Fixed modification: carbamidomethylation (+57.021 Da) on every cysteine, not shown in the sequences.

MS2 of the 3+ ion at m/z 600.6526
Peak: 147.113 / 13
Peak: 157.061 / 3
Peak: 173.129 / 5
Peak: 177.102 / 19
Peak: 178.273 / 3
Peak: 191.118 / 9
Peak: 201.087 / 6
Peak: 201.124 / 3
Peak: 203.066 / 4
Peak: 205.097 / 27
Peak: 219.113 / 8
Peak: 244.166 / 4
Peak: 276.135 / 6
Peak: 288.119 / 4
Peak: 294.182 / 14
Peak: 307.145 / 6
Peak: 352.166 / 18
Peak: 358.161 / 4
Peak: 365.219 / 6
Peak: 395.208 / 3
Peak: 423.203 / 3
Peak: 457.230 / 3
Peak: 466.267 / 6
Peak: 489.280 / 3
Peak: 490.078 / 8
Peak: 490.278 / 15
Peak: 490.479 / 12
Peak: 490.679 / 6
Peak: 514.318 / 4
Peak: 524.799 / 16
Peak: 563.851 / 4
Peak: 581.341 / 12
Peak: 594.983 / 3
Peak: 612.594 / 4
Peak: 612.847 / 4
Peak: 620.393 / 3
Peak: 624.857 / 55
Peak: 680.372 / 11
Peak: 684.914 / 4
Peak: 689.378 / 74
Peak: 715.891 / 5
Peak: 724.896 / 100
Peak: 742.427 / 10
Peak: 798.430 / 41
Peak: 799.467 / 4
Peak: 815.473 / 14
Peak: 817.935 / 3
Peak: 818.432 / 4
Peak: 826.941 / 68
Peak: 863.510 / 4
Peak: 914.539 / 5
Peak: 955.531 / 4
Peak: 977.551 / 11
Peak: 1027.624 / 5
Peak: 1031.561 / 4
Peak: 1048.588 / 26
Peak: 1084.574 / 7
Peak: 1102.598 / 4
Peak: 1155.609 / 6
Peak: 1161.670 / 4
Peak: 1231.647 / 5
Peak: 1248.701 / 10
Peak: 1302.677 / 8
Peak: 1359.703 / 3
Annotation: 147.113 is y1 +K, 294.182 is y2 +F, 365.219 is y3 +A, 466.267 is y4 +T, 863.510 is y7 +QRI, 977.551 is y8 +N, 489.280 is y8^2, 1048.588 is y9 +A, 524.799 is y9^2, 1161.670 is y10 +I, 581.341 is y10^2, 1248.701 is y11 +S, 624.857 is y11^2, 689.378 is y12^2 +E, 724.896 is y13^2 +A, 798.430 is y14^2 +F, 826.941 is y15^2 +G, 205.097 is b2 +FG, 352.166 is b3 +F, 423.203 is b4 +A, 1031.561 is y9-NH3, 680.372 is y12-H2O^2, 715.891 is y13-H2O^2, 817.935 is y15-H2O^2, 177.102 is a2, 395.208 is a4, 594.983 is precursor-NH3^3, 173.129 is internal SI-CO, 191.118 is internal FA-CO, 201.087 is internal AE, 201.124 is internal SI, 219.113 is internal FA, 276.135 is internal GFA, 288.119 is internal AES, 818.432 is y15-H2O^2 13C
Peptide: FGFAESIANQRITAFK
Conf.: 99%
PTMs: none | Chemical formula: C83H126N22O23 | Calculated mass: 1798.9366 Da | Precursor mass error: -0.4 ppm | Matched intensity: 78% | Cleavages seen: 13 of 15 | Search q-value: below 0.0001 | Observed mass: 1798.936 Da | Order taken from the database: Q10-I12

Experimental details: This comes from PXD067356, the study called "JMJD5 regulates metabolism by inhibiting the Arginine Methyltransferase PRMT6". The study covers Homo sapiens and Mus musculus. Sample details: genotype: JMJD5 catalytically dead mutant. Cleavage enzyme: trypsin. Setup: Orbitrap Fusion Lumos, HCD.